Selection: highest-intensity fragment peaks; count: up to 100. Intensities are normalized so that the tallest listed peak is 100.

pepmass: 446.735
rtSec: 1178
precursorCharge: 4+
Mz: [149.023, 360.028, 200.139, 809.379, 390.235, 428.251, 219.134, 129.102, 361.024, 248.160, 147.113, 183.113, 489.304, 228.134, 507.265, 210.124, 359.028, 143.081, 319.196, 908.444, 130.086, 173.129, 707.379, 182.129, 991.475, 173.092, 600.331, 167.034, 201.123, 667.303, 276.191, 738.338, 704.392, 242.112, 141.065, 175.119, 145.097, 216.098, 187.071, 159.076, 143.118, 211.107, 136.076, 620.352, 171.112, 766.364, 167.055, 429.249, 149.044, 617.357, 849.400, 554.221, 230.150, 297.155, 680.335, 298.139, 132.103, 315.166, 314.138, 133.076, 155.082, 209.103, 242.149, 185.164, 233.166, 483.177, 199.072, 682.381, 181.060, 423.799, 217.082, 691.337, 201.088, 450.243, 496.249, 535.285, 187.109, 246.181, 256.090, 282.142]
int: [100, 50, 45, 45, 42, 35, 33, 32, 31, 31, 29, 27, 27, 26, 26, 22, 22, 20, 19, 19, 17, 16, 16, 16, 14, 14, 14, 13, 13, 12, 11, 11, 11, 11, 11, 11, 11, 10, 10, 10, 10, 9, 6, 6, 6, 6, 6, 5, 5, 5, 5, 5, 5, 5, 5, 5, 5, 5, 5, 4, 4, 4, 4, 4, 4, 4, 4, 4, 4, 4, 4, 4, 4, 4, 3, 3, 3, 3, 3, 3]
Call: AALAHSEEVTASQVAATK
How sure: 99%
Lower-ranked matches: none found
Modifications: none | Share of listed intensity explained: 32% | Bonds covered: 11 of 17 | Protein: Plectin (PLEC, Q15149) | Protein's organism: Homo sapiens
Identified fragments: 129.102 -> y1-H2O | 130.086 -> y1-NH3 | 143.081 -> b2 | 147.113 -> y1 | 187.109 -> y4-NH3 2+ | 230.150 -> y2-H2O | 242.149 -> int(VAA) | 248.160 -> y2 | 297.155 -> int(SQV-H2O) | 315.166 -> int(SQV) | 319.196 -> y3 | 390.235 -> y4 | 489.304 -> y5 | 496.249 -> b10-H2O 2+ | 600.331 -> y6-NH3 | 617.357 -> y6 | 680.335 -> b7 | 704.392 -> y7 | 809.379 -> b8 | 908.444 -> b9 | 991.475 -> b10-H2O

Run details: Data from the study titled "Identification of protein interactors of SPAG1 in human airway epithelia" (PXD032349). The material is from Homo sapiens. The proteins had been digested by trypsin. Spectra from Q Exactive HF, fragmentation method HCD.